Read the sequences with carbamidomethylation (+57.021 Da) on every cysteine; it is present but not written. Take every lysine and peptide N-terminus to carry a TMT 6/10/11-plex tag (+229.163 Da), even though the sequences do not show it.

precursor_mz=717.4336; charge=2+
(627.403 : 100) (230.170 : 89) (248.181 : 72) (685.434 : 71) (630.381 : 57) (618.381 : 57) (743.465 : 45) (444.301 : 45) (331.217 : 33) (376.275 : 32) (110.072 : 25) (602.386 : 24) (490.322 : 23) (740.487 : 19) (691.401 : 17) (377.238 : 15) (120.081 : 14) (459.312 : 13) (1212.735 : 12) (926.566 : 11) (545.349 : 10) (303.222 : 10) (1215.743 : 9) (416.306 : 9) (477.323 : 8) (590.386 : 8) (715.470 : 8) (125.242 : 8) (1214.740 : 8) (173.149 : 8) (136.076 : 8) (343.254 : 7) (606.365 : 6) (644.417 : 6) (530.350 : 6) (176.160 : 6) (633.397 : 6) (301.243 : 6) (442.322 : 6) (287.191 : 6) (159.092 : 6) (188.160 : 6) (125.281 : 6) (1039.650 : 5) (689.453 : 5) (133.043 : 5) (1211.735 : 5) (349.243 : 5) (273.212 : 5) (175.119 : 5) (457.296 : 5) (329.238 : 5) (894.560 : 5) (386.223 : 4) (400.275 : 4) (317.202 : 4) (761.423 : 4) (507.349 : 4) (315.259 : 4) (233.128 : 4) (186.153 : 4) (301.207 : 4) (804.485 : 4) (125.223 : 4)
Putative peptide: TLWLPAM[+15.9949]K (confidence 98%)
Elemental formula: C62[13C]8H114N12[15N]2O15S
Precursor error: +0.6 ppm
Matched intensity: 58%
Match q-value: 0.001
Observed mass: 1432.853 Da
Residues whose order the peaks leave open: P5-M7
Assignments:
159.09: imm. W
230.17: intact tag
303.22: a1
331.22: b1
376.28: y1
416.31: a2
444.30: b2
459.31: y2-CH4SO
530.35: y3-CH4SO
602.39: a3
627.40: y4-CH4SO
630.38: b3
685.43: precursor-CH4SO++
691.40: y4
715.47: a4
740.49: y5-CH4SO
743.47: b4
804.49: y5
926.57: y6-CH4SO
1039.65: y7-CH4SO

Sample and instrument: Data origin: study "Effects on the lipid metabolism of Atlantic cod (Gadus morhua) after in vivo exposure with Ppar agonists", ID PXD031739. Organism of origin: Gadus morhua. Conditions of this sample: material: liver. The peptides come from proteins digested with trypsin. Which instrument and fragmentation? Q Exactive and HCD.